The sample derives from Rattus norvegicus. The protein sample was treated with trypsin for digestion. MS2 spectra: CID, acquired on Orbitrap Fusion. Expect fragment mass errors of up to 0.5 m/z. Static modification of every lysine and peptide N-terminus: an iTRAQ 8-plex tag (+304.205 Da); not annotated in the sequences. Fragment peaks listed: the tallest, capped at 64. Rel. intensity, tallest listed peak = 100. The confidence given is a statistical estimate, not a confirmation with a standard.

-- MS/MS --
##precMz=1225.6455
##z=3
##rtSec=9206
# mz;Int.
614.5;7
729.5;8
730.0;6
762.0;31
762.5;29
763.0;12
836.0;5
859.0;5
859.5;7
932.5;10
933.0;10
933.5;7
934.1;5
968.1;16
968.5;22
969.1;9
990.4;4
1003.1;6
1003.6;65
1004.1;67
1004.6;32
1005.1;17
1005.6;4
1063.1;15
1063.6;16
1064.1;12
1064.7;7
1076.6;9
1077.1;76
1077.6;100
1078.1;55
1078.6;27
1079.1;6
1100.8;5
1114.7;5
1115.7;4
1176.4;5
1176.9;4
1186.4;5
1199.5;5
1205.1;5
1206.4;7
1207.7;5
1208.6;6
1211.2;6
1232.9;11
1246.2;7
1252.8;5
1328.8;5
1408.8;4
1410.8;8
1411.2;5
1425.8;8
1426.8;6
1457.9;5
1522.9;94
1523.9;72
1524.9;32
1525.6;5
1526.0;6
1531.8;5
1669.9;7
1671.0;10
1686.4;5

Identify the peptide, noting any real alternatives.
FSKEEIDQMFAAFPPDVTGNLDYK
Confidence: 99%

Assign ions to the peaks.
y2: 614.5
y3: 729.5
y11(2+): 762.0
b9(2+): 859.0
b10(2+): 932.5
b11(2+): 968.1
b12(2+): 1003.6
b13(2+): 1077.1
y7: 1114.7
y7+i: 1115.7
y9: 1328.8
y10: 1425.8
y10+i: 1426.8
b7: 1457.9
y11: 1522.9
y11+i: 1523.9
y12: 1669.9

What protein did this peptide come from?
Myosin regulatory light chain 2, ventricular/cardiac muscle isoform (Myl2, P08733), residues 130 to 153; the same sequence is also encoded elsewhere (other genes: 1).

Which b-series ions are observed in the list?
b7, b9, b10, b11, b12 and b13.

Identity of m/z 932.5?
The peak at m/z 932.5 is assigned to b10(2+), which represents the first 10 residues (FSKEEIDQMF), charge 2+.